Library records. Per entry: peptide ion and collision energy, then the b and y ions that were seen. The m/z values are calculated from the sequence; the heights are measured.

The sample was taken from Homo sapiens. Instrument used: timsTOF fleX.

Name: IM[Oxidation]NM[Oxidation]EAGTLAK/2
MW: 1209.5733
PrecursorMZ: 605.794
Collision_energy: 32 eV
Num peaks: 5
880.354 434 b8
950.461 999 y9
993.438 245 b9
1064.475 942 b10
1097.497 471 y10

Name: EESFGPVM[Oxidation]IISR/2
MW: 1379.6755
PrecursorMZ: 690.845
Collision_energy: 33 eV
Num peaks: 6
831.476 353 y7
888.497 184 y8
1006.455 261 b9
1035.566 307 y9
1119.539 999 b10
1122.598 707 y10

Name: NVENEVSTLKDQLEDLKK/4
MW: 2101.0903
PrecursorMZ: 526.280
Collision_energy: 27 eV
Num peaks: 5
586.247 500 b5
615.304 999 b11++
880.475 749 y15++
988.531 633 y8
1116.626 866 y9

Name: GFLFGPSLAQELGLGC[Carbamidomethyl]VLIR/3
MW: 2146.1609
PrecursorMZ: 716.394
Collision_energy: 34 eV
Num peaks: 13
721.413 88 y13++
813.456 619 y15++
819.440 88 b8
830.492 345 y7
841.967 88 y16++
887.513 389 y8
890.477 654 b9
915.501 433 y17++
972.043 310 y18++
1000.597 999 y9
1018.536 699 b10
1129.640 97 y10
1147.578 707 b11

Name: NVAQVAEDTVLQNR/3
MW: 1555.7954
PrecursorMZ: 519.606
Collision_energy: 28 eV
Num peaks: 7
712.362 373 b7
827.389 666 b8
928.437 413 b9
974.490 373 y8
1027.505 386 b10
1045.527 320 y9
1144.596 999 y10

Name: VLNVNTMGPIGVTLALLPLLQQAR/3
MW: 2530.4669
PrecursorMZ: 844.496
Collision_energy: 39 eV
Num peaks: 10
825.494 337 y7
829.424 241 b8
938.578 554 y8
946.064 337 y18++
1039.560 602 b10
1051.662 891 y9
1053.609 710 y20++
1096.582 361 b11
1122.699 999 y10
1195.650 277 b12

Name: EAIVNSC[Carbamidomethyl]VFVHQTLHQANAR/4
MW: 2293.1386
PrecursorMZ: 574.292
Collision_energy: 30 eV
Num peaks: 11
588.305 788 y10++
696.354 141 y6
711.373 788 y12++
840.923 141 y14++
868.433 900 b15++
884.439 619 y15++
910.485 999 y8
941.460 661 y16++
990.995 577 y17++
1038.544 549 y9
1047.537 605 y18++

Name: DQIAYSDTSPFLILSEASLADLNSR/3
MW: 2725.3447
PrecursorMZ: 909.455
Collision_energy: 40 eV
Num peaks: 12
678.309 257 b6
793.336 333 b7
873.475 247 y16++
875.458 657 y8
894.384 419 b8
946.495 999 y9
967.515 485 y18++
981.416 485 b9
1068.545 247 y20++
1075.538 266 y10
1162.570 609 y11
1275.654 514 y12

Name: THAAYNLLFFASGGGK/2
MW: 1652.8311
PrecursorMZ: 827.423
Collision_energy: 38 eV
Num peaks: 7
770.383 153 y8
884.462 749 b8
996.551 999 y10
1031.531 375 b9
1110.594 624 y11
1249.636 569 b11
1273.658 180 y12

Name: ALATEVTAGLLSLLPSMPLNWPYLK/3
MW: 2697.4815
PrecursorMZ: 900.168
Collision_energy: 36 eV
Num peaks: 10
673.352 824 y11++
757.409 964 b8
927.515 736 b10
971.547 526 y17++
1007.066 754 y18++
1030.572 999 y8
1040.599 210 b11
1057.590 666 y19++
1127.631 193 b12
1345.697 456 y11

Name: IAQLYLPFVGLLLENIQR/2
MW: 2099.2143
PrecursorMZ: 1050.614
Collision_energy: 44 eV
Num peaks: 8
659.347 487 y5
702.419 999 b6
799.471 560 b7
946.540 341 b8
998.599 378 y8
1045.608 658 b9
1055.621 743 y9
1102.630 585 b10

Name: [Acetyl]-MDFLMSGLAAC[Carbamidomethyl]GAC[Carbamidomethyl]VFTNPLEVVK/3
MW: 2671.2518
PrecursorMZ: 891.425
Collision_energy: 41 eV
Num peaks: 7
899.520 389 y8
937.416 361 b8
953.482 694 y18++
996.998 999 y19++
1008.453 361 b9
1046.588 458 y9
1062.518 860 y20++

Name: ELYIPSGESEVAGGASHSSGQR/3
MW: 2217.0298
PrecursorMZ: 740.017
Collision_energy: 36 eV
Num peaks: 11
671.322 410 y6
760.388 756 b7
829.391 346 y8
850.385 128 y18++
886.410 166 y9
906.927 909 y19++
943.434 256 y10
988.459 999 y20++
1014.471 141 y11
1105.505 371 b10
1113.540 871 y12